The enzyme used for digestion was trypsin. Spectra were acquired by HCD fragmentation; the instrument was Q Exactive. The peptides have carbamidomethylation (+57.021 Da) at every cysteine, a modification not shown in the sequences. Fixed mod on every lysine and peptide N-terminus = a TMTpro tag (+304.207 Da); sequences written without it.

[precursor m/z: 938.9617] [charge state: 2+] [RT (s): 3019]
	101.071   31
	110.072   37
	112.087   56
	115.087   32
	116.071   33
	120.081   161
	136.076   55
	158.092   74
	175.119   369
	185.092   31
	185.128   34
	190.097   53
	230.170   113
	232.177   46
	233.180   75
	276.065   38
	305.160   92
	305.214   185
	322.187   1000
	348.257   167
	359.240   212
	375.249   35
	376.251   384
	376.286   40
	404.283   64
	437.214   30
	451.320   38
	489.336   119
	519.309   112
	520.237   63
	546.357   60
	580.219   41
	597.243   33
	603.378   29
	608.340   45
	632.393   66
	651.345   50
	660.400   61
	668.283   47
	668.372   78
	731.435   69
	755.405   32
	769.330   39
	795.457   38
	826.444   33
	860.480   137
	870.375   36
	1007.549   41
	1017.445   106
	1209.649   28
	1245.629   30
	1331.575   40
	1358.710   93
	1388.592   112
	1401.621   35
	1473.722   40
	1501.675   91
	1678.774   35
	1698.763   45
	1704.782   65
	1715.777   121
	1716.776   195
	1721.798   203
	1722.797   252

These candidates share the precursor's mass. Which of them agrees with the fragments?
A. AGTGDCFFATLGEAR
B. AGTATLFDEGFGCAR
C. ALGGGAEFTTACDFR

C (ALGGGAEFTTACDFR). Matched b and y fragment ions: 3 for A, 3 for B and 20 for C.

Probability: 0.99
Fragment assignments: 112.09 (Imm-R-NH3) | 120.08 (Imm-F) | 158.09 (y1-NH3) | 175.12 (y1) | 276.07 (internal-CD) | 305.16 (y2-NH3) | 305.21 (tag ion) | 322.19 (y2) | 348.26 (a1) | 376.25 (b1) | 437.21 (y3) | 489.34 (b2) | 546.36 (b3) | 580.22 (y4-NH3) | 597.24 (y4) | 603.38 (b4) | 660.40 (b5) | 668.28 (y5) | 731.44 (b6) | 769.33 (y6) | 860.48 (b7) | 870.38 (y7) | 1007.55 (b8) | 1017.45 (y8) | 1209.65 (b10) | 1331.58 (y12) | 1388.59 (y13) | 1501.68 (y14)